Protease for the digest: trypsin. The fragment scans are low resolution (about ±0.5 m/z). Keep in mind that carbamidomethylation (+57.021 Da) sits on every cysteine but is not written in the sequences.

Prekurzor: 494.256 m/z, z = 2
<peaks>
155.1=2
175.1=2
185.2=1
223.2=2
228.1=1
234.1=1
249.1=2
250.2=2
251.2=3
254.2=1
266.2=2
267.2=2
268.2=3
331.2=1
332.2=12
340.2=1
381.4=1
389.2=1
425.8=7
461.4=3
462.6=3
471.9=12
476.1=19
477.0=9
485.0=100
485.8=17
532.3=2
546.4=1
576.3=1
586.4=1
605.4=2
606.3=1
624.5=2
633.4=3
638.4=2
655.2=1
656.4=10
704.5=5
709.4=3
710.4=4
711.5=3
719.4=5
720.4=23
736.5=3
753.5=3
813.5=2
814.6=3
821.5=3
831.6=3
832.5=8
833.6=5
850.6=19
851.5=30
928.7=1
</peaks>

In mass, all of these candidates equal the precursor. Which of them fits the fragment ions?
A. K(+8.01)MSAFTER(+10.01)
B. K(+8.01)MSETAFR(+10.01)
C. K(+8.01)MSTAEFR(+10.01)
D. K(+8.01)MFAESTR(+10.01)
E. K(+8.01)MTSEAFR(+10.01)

C. Match counts for b and y ions: 6 for A, 8 for B, 11 for C, 7 for D and 9 for E.

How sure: firm
Annotation:
  185.2 y1
  250.2 b2-18
  251.2 b2-17
  268.2 b2
  332.2 y2
  461.4 y3
  485.0 prec-18^2
  633.4 y5
  656.4 b6
  720.4 y6
  851.5 y7